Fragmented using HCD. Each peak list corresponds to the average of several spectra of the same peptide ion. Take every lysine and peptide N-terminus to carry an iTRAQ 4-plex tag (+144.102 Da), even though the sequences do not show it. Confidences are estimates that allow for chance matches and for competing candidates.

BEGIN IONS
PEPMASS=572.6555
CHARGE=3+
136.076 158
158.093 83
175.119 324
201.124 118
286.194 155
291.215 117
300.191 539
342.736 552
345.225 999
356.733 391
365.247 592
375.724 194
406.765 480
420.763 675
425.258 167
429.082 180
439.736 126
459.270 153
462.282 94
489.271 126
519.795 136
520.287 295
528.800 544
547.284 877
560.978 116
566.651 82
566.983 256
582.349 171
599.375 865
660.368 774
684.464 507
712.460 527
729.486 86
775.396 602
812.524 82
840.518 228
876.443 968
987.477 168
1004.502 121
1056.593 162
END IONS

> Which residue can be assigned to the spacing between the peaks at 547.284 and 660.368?
The distance between the peaks is 113.084, which fits the residue mass of leucine or isoleucine (L/I), 113.084.

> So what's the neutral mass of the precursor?
Multiplying (m/z − 1.00728) by 3 gives a neutral mass of 1714.945 Da.

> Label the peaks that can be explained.
175.119 y1 +R | 345.225 y3 +GL | 547.284 y5 +SD | 660.368 y6 +L | 775.396 y7 +D | 876.443 y8 +T | 1004.502 y9 +Q | 599.375 b4 | 300.191 b4²⁺ | 712.460 b5 +L | 356.733 b5²⁺ | 840.518 b6 +Q | 420.763 b6²⁺ | 1056.593 b8 +TD | 528.800 b8²⁺ | 158.093 y1-NH3 | 987.477 y9-NH3 | 582.349 b4-NH3 | 462.282 b7-H2O²⁺ | 519.795 b8-H2O²⁺ | 520.287 b8-NH3²⁺ | 684.464 a5 | 812.524 a6 | 566.651 precursor-H2O³⁺ | 566.983 precursor-NH3³⁺ | 201.124 int(LS)

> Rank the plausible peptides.
RIANLQTDLSDGLR
Reliability: secure
Could also be: none in contention

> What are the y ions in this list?
y1, y3, y5, y6, y7, y8 and y9.

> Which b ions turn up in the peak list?
b4, b5, b6 and b8.